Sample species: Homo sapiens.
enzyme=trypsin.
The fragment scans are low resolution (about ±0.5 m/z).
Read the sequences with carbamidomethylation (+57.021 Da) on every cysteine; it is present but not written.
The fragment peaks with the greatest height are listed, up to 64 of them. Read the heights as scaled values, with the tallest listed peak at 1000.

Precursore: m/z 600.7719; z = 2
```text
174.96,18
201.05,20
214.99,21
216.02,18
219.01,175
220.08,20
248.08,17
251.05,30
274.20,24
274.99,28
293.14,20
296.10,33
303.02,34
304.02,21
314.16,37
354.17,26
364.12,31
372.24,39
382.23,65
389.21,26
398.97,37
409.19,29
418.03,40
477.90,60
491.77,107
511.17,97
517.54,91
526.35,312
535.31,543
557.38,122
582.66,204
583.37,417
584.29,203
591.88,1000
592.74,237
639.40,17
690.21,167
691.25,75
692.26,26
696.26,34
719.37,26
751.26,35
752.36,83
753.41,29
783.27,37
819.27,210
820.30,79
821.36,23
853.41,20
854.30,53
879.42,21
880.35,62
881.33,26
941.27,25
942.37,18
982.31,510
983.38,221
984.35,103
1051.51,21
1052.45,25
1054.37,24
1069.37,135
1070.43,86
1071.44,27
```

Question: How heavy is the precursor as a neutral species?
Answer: First m/z − 1.00728, then × 2: 1199.529 Da.

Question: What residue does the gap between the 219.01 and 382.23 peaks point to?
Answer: gap=163.22; residue=tyrosine (Y); residue mass=163.06

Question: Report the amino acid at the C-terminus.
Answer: Leucine or isoleucine (L/I)

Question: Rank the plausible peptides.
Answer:
1. KSDSSGQEYSL (99%)

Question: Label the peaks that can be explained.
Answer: {"219.01": "y2", "382.23": "y3", "511.17": "y4", "696.26": "y6", "783.27": "y7", "418.03": "b4", "690.21": "b7", "819.27": "b8", "982.31": "b9", "491.77": "b9 2+", "1069.37": "b10", "535.31": "b10 2+", "201.05": "y2-H2O", "364.12": "y3-H2O", "1054.37": "y10-H2O", "314.16": "b3-NH3", "1051.51": "b10-H2O", "1052.45": "b10-NH3", "526.35": "b10-H2O 2+", "303.02": "a3", "591.88": "prec-H2O 2+", "691.25": "b7 iso1", "820.30": "b8 iso1", "983.38": "b9 iso1", "1070.43": "b10 iso1"}

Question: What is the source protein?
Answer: BTB/POZ domain-containing protein KCTD3 (KCTD3, Q9Y597), residues 805 to 815.

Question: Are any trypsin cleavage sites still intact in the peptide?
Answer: Total missed: 1 (after K1).

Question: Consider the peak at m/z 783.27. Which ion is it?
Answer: m/z 783.27 corresponds to y7, i.e. the last 7 residues (SGQEYSL), charge 1+.

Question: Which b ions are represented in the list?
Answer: b4, b7, b8, b9 and b10.